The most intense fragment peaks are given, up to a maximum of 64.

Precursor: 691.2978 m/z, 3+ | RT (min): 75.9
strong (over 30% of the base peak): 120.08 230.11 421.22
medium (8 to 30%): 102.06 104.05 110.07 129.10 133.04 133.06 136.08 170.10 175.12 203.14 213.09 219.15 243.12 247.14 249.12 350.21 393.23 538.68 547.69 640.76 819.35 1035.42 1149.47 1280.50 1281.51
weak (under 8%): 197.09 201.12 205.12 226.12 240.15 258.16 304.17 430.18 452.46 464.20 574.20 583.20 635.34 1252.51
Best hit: C(+39.99)RDLGSFSENMVVFGC(+57.02)PN
Est. probability: 35%
Measured neutral mass: 2070.872 Da
Annotated peaks: 102.06: imm(E), 104.05: imm(M), 120.08: imm(F), 133.04: imm(C(cam)), 133.06: y1, 213.09: y2-NH3, 219.15: int. VF-CO, 230.11: y2, 247.14: int. VF, 304.17: int. VFG, 464.20: int. VFGC(+57.02), 640.76: b11(2+), 819.35: b7, 1035.42: b9, 1149.47: b10, 1252.51: a11, 1280.50: b11, 1281.51: b11 isotope

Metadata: Sample species: Equus caballus. Methodological study optimising the collection and processing of equine synovial fluid for NMR metabolomics and LC-MS/MS proteomics. The proteomics part tests reproducibility of native synovial fluid digestion versus ProteoMiner bead enrichment, on-bead digestion, and the addition of a Lys-C pre-digestion step before trypsin, with replicate digests. Hyaluronidase treatment, centrifugation and filtration; optional ProteoMiner enrichment; RapiGest, DTT/iodoacetamide, optional Lys-C then trypsin digestion; nanoLC C18 (30-90 min gradient) on Q Exactive HF, positive-mode data-dependent top-10 HCD. Experimental condition: material: synovial fluid; digestion: Lys-C then trypsin. Protease: trypsin.